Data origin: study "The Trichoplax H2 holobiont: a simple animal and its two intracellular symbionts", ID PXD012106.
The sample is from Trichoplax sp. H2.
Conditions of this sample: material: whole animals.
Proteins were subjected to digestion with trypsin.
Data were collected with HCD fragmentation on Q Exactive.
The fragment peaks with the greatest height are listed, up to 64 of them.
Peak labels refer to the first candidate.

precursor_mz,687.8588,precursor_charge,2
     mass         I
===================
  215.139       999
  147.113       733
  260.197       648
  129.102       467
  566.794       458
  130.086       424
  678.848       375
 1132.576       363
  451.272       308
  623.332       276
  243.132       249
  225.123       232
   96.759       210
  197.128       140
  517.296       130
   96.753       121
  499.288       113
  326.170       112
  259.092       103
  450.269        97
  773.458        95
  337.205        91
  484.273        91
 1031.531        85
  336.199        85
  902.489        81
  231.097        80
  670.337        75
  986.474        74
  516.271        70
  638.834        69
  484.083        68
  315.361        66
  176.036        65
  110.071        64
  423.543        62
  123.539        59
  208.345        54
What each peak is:
147.113 y1
260.197 y2
517.296 y4
773.458 y6
902.489 y7
1031.531 y8
516.271 y8(2+)
1132.576 y9
566.794 y9(2+)
623.332 y10(2+)
243.132 b2
986.474 b8
129.102 y1-H2O
130.086 y1-NH3
499.288 y4-H2O
225.123 b2-H2O
326.170 b3-H2O
215.139 a2
678.848 prec-H2O(2+)
231.097 internal-TE
259.092 internal-EE
Best candidate: ELTEEQKQEIK, probability 99%
Calculated monoisotopic mass: 1373.7038 Da
Bond coverage: 9 of 10
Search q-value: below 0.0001
Observed mass: 1373.703 Da
Order not fixed by the main ion series: Q6-K7